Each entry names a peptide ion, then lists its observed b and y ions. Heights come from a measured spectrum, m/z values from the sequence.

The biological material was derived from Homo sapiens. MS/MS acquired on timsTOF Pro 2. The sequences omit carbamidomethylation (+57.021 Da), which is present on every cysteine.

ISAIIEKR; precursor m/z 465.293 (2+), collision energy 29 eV
[272.160:17] = b3; [545.341:39] = y4; [627.371:8] = b6;
[658.425:47] = y5; [729.462:71] = y6; [755.466:19] = b7;
[816.494:100] = y7

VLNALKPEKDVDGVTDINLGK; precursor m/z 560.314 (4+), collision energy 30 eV
[317.218:37] = y3; [327.203:30] = b3; [380.714:55] = y7++;
[398.240:17] = b4; [431.261:49] = y4; [544.345:100] = y5;
[554.822:34] = b10++; [604.356:33] = b11++; [659.372:69] = y6;
[760.420:22] = y7; [790.438:32] = b15++; [800.415:29] = y15++;
[859.488:32] = y8; [864.462:47] = y16++; [916.510:23] = y9;
[956.523:28] = y18++; [961.515:37] = b18++; [1013.544:16] = y19++;
[1031.537:18] = y10; [1599.822:26] = y15

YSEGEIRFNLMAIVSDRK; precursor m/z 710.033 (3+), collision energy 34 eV
[302.674:62] = y5++; [303.214:30] = y2; [359.216:82] = y6++;
[394.735:61] = y7++; [418.241:39] = y3; [460.255:44] = y8++;
[505.273:100] = y4; [516.797:38] = y9++; [548.757:63] = b9++;
[566.209:19] = b5; [604.341:96] = y5; [605.299:19] = b10++;
[670.819:60] = b11++; [706.337:61] = b12++; [717.425:54] = y6;
[725.403:43] = y12++; [762.879:4] = b13++; [781.945:56] = y13++;
[788.462:29] = y7; [846.467:44] = y14++; [874.977:28] = y15++;
[913.443:46] = b16++; [919.503:41] = y8; [939.499:89] = y16++;
[983.015:57] = y17++; [1096.506:43] = b9; [1209.590:25] = b10;
[1340.630:51] = b11; [1411.667:15] = b12; [1524.752:20] = b13

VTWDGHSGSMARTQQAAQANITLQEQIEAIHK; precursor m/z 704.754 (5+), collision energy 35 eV
[284.172:100] = y2; [299.171:96] = y5++; [548.293:64] = y9++;
[597.336:18] = y5; [604.835:73] = y10++; [655.359:57] = y11++;
[710.420:25] = y6; [711.901:65] = y12++; [757.844:18] = b14++;
[768.923:57] = y13++; [821.873:50] = b15++; [838.478:66] = y7;
[857.392:82] = b16++; [892.910:58] = b17++; [967.521:54] = y8;
[992.458:56] = b19++; [1049.480:40] = b20++; [1095.579:42] = y9;
[1156.545:41] = b22++; [1208.663:50] = y10; [1285.574:35] = b12;
[1309.711:56] = y11

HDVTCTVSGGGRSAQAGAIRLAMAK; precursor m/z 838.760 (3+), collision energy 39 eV
[253.093:100] = b2; [453.209:79] = b4; [657.796:68] = b13++;
[807.946:66] = y17++; [821.374:89] = b17++; [851.462:68] = y18++;
[913.434:92] = b19++; [1031.536:58] = y21++; [1083.545:94] = b22++;
[1131.594:87] = y23++; [1184.584:79] = b24++; [1189.107:89] = y24++